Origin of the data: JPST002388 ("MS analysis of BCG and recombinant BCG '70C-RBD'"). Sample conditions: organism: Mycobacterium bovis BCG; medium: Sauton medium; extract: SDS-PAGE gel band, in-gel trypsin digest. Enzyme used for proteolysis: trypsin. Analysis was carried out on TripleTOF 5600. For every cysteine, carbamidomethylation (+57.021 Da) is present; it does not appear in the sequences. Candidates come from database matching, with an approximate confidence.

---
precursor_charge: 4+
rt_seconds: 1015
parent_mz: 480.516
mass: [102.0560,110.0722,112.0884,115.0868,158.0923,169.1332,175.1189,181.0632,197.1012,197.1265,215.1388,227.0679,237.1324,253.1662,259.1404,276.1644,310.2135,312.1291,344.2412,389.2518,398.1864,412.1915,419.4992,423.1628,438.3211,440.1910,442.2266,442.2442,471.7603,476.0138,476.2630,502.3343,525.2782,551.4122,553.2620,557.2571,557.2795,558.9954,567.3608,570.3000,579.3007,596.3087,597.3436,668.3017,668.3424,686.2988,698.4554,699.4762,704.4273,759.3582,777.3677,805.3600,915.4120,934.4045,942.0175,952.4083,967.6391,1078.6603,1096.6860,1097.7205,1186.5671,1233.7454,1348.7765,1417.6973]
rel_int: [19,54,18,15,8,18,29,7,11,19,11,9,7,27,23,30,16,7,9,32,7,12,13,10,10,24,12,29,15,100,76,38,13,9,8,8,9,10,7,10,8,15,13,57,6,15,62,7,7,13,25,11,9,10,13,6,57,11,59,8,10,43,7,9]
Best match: EDGRLDHELRPVIITR
Match confidence: confident, 99%
Modifications: none; Theoretical neutral mass: 1918.0385 Da; Bonds covered: 11 of 15; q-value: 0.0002; Order not fixed by the main ion series: G3-L5, L9-R10, P11-V12
Fragment matches: precursor-H2O⁴⁺ = 476.0138, precursor-NH3⁴⁺ = 476.2630, y6 = 698.4554, y9 = 1096.6860, b6-H2O = 668.3017, y8 = 967.6391, imm(H) = 110.0722, y10 = 1233.7454, y4 = 502.3343, y3 = 389.2518, y2 = 276.1644, int. DGRL = 442.2442, y1 = 175.1189, b4-H2O = 440.1910, y2-NH3 = 259.1404, a1 = 102.0560, int. PV = 197.1265, imm(R-NH3) = 112.0884, int. PV-CO = 169.1332, int. PVI = 310.2135, b6 = 686.2988, y15³⁺ = 597.3436, y14⁴⁺ = 419.4992, b7²⁺ = 412.1915, b7-H2O = 805.3600, int. IT = 215.1388, y9-H2O = 1078.6603, y14³⁺ = 558.9954, b8-H2O = 934.4045, b2-H2O = 227.0679, b12 = 1417.6973, y1-NH3 = 158.0923, b5-H2O = 553.2620, y11 = 1348.7765, b8 = 952.4083